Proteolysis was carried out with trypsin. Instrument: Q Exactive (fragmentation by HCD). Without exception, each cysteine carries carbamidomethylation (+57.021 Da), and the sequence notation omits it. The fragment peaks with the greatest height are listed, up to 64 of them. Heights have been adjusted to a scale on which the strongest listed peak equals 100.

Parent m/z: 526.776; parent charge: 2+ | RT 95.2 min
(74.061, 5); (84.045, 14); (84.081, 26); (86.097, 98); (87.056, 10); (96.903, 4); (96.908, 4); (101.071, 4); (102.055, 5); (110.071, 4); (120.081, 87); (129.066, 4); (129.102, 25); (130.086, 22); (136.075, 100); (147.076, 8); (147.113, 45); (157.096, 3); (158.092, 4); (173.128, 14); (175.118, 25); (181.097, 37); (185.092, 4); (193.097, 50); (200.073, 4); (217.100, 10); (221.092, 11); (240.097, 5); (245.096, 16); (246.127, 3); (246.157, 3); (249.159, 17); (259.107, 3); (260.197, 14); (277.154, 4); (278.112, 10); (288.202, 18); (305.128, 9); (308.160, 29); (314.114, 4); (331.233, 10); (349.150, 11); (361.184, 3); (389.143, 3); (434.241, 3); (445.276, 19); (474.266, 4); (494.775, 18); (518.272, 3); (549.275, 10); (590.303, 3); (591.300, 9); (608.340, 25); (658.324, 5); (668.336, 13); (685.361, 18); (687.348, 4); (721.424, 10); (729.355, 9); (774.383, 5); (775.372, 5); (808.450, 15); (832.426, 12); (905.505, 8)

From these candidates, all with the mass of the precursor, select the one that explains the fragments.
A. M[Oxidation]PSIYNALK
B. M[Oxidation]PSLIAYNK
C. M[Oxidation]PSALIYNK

A - M[Oxidation]PSIYNALK.

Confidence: 99%
Peak assignments: {"imm K-17": 84.081, "imm L/I": 86.097, "imm N": 87.056, "y1-18": 129.102, "y1-17": 130.086, "imm Y": 136.075, "y1": 147.113, "int(PS-28)": 157.096, "b2-64": 181.097, "int(PS)": 185.092, "a2": 217.100, "b2": 245.096, "int(IY-28)": 249.159, "y2": 260.197, "int(IY)": 277.154, "int(YN)": 278.112, "b3-18": 314.114, "y3": 331.233, "int(YNA)": 349.150, "y4": 445.276, "p-64^2": 494.775, "y5": 608.340, "y6": 721.424, "b7-64": 729.355, "y7": 808.450, "y8": 905.505}